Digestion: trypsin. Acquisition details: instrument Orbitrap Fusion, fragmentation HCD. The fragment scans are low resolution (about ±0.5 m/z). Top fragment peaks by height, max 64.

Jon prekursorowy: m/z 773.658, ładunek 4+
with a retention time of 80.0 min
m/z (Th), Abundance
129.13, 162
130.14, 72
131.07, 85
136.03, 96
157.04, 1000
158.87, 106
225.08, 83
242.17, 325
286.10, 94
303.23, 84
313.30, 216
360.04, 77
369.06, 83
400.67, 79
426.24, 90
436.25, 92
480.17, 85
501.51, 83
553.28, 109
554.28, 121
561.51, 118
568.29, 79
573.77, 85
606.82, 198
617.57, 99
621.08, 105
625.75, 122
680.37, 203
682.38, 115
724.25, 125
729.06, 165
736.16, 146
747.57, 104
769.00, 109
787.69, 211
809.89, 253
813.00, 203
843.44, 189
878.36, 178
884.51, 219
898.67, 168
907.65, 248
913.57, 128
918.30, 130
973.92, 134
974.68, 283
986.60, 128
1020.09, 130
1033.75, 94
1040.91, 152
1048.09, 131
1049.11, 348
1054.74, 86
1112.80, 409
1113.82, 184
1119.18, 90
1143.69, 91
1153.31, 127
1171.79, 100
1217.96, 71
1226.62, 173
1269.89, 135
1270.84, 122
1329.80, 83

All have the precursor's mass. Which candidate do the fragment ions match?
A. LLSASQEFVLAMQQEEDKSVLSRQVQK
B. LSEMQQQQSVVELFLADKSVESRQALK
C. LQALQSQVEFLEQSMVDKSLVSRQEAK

LQALQSQVEFLEQSMVDKSLVSRQEAK, option C. Matched fragment ions of the b and y series: 2 for A, 4 for B and 14 for C.

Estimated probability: 99%
Ion assignments: y1-H2O = 129.13 | b3²⁺ = 157.04 | b2-NH3 = 225.08 | b2 = 242.17 | b3 = 313.30 | y6²⁺ = 360.04 | b4 = 426.24 | b5 = 554.28 | y12²⁺ = 680.37 | b16-H2O²⁺ = 907.65 | y8-NH3 = 913.57 | y16²⁺ = 918.30 | b17²⁺ = 973.92 | y17²⁺ = 974.68 | y18²⁺ = 1048.09 | y19²⁺ = 1112.80 | y21-NH3²⁺ = 1217.96 | y21²⁺ = 1226.62 | y22²⁺ = 1269.89